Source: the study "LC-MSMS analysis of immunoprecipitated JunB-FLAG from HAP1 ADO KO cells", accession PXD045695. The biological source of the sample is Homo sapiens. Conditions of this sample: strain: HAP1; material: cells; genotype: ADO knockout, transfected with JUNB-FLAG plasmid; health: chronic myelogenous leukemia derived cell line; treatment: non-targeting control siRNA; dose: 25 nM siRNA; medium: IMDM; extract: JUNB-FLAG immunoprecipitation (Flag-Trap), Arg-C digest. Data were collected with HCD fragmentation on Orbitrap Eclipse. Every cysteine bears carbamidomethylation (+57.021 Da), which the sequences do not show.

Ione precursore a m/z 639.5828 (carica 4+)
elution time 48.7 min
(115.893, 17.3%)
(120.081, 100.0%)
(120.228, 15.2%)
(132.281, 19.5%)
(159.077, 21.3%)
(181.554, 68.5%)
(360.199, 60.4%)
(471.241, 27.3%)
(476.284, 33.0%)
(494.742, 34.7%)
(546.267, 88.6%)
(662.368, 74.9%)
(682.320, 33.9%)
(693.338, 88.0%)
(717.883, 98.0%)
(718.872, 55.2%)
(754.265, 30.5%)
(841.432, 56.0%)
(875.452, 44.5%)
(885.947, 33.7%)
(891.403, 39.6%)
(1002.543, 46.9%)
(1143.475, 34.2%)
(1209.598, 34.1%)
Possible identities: {"VQKGNGYFQVPPHTPVIFGEAGGR": 0.90}
PTMs: none; Molecular formula: C117H175N33O32; Calculated monoisotopic mass: 2554.3081 Da; Error: -2.3 ppm; Backbone bonds with an ion: 6 of 23; Source protein: WD repeat-containing protein 48 (WDR48, Q8TAF3); Species: Homo sapiens
What each peak is: y4 at 360.20, y6 +GE at 546.27, y7 +F at 693.34, y10 +PVI at 1002.54, y14(2+) at 717.88, b16(2+) at 875.45, imm(F) at 120.08